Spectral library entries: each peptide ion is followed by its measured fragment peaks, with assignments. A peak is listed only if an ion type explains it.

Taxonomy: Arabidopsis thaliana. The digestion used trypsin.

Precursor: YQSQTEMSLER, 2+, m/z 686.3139
158.0922 11 y1-NH3
175.1183 95 y1
216.0983 29 int QS
264.1334 12 a2
275.1010 80 b2-NH3
292.1282 160 b2
304.1633 11 y2
361.1488 15 b3-H2O
379.1628 31 b3
417.2458 13 y3
504.2767 69 y4
595.7794 39 y10-H2O²⁺
635.3170 104 y5
764.3605 107 y6
865.4074 242 y7
993.4622 127 y8
1062.4879 77 y9-H2O
1080.4952 999 y9
1191.5232 73 y10-NH3
Confidence in the match: 99%

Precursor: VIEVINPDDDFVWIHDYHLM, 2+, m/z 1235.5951
185.1649 149 a2
201.1238 32 int EV-CO
213.1600 219 b2
228.1345 31 int IN
229.1177 67 int EV
243.1342 44 int IE
251.1517 19 int IH
301.1272 17 int YH
324.1908 25 b3-H2O
327.2028 36 int VIN
328.1154 18 int PDD
342.2024 579 b3
400.2022 34 y3
413.2759 65 a4
423.2615 23 b4-H2O
441.2691 409 b4
443.1428 31 int PDDD
455.2852 37 int IEVI
456.2423 34 int EVIN
526.3599 27 a5
529.2376 24 int IHDY
554.3568 90 b5
563.2638 43 y4
590.2087 29 int PDDDF
668.3981 65 b6
678.2970 47 y5
689.2800 41 int PDDDFV
815.3497 264 y6
901.8925 161 y14²⁺
928.4401 109 y7
958.9142 95 y15²⁺
1114.5161 231 y8
1213.5900 82 y9
1227.0798 61 precursor-NH3²⁺
1360.6639 128 y10
1475.6779 60 y11
1590.6989 82 y12
1705.7418 63 y13
1784.7709 62 y14-H2O
1802.7803 999 y14
1899.8014 76 y15-NH3
1916.8286 446 y15
2029.8944 222 y16
Confidence in the match: 99%

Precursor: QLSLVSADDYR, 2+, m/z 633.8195
158.0918 25 y1-NH3
173.1277 69 int LS-CO
175.1184 103 y1
185.1642 67 int LV-CO
201.1230 65 int LS
213.1593 45 int LV
214.1540 271 a2
224.1380 96 b2-H2O
225.1207 45 b2-NH3
242.1485 140 b2
311.1693 136 b3-H2O
312.1537 55 b3-NH3
329.1800 74 b3
338.1806 733 y2
389.1266 14 int SADD
424.2542 97 b4-H2O
425.2380 52 b4-NH3
453.2083 153 y3
523.3204 43 b5-H2O
568.2355 47 y4
624.8138 247 precursor-H2O²⁺
639.2715 180 y5
726.3019 952 y6
825.3673 612 y7
911.4368 138 b9-H2O
938.4491 214 y8
1007.4724 20 y9-H2O
1025.4836 999 y9
1138.5719 25 y10
Confidence in the match: 99%

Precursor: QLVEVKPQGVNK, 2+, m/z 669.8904
157.0970 46 int GV
214.1545 501 a2
224.1392 216 b2-H2O
226.1173 98 int PQ
228.1701 50 int VK
229.1176 99 int VE
242.1500 315 b2
261.1555 177 y2
283.1383 43 int PQG
323.2052 72 b3-H2O
324.1914 207 b3-NH3
341.2165 109 b3
354.2109 66 int KPQ
382.2071 72 int PQGV
417.2438 232 y4
452.2507 80 b4-H2O
453.2340 103 b4-NH3
470.2609 80 b4
642.3546 999 y6
661.3786 759 precursor-NH3²⁺
770.4489 449 y7
869.5157 314 y8
980.5472 116 y9-H2O
998.5626 591 y9
1097.6298 718 y10
Confidence in the match: 99%